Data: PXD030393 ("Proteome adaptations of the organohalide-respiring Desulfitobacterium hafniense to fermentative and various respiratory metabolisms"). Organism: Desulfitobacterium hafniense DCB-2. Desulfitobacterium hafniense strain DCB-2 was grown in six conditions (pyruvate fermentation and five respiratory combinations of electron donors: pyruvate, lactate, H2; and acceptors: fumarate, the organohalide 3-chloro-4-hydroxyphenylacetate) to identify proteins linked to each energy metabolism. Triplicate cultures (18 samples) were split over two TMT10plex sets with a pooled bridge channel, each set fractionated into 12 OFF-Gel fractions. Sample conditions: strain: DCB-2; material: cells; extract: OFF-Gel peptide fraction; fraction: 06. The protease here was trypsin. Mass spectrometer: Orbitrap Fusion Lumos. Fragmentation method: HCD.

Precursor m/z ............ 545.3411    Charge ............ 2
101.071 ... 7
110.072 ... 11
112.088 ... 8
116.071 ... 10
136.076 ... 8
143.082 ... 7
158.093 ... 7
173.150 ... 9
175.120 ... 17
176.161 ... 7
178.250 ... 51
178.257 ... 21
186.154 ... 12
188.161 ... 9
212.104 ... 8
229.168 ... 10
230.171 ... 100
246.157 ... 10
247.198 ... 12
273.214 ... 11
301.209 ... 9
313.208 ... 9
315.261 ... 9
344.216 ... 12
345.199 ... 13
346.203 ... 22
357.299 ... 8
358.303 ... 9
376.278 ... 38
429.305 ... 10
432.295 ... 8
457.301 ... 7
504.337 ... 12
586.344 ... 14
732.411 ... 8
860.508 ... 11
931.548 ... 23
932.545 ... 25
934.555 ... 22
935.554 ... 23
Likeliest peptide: (tmt)-GGIEAGK(tmt), probability 90%
Modified residues: a TMT 6/10/11-plex tag on the N-terminus and a TMT 6/10/11-plex tag on K7; Chemical formula: C42[13C]8H86N10[15N]2O14; Calculated monoisotopic mass: 1088.6596 Da; Error: +7.4 ppm; Matched intensity: 31%; From protein: O-acetylhomoserine/O-acetylserine sulfhydrylase (Dhaf_1146, B8G0Z0); Protein positions: 350-356; Taxon: Desulfitobacterium hafniense; Observed mass: 1088.668 Da
Fragment matches:
230.171,cleaved tag
376.278,y1
586.344,b4
344.216,b2
504.337,y3
429.305,a3
457.301,b3